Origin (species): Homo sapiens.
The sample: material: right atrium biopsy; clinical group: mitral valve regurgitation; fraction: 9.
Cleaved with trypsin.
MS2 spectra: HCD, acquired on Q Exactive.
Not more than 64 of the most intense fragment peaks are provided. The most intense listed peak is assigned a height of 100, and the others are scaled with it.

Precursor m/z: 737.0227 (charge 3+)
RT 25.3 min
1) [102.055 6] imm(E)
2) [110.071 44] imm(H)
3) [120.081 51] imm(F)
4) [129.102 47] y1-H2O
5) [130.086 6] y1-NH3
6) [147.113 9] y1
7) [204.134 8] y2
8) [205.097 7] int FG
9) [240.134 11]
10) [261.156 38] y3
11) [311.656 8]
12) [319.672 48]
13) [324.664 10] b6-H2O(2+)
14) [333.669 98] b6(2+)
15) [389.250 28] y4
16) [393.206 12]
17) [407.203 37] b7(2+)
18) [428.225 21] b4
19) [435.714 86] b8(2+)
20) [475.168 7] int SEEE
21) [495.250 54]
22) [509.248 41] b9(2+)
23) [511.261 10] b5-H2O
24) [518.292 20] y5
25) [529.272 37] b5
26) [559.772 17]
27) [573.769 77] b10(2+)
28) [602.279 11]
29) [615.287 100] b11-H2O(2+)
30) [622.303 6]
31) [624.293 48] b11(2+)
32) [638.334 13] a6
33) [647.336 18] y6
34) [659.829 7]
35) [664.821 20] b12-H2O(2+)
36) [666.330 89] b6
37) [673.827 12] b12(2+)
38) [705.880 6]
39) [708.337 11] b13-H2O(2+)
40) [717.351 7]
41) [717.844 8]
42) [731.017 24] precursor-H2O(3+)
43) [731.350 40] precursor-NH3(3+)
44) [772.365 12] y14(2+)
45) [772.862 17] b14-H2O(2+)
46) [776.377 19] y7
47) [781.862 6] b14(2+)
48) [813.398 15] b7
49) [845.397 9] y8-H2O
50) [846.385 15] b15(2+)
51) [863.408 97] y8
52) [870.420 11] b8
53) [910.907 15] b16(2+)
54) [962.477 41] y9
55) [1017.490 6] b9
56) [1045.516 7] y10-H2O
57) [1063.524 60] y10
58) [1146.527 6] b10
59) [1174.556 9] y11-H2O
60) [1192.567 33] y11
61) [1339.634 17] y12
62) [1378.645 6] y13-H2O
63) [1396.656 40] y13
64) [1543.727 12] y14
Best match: RAAETHFGFETVSEEEKGGK
Chance of being right: 99%
Modified residues: none | Molecular formula: C95H145N27O34 | Calculated mass: 2208.0447 Da | Precursor error: +0.7 ppm | Cleavages seen: 16 of 19 | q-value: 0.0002 | Species: Homo sapiens | Neutral mass: 2208.046 Da | Residues the ladder does not order: R1-E4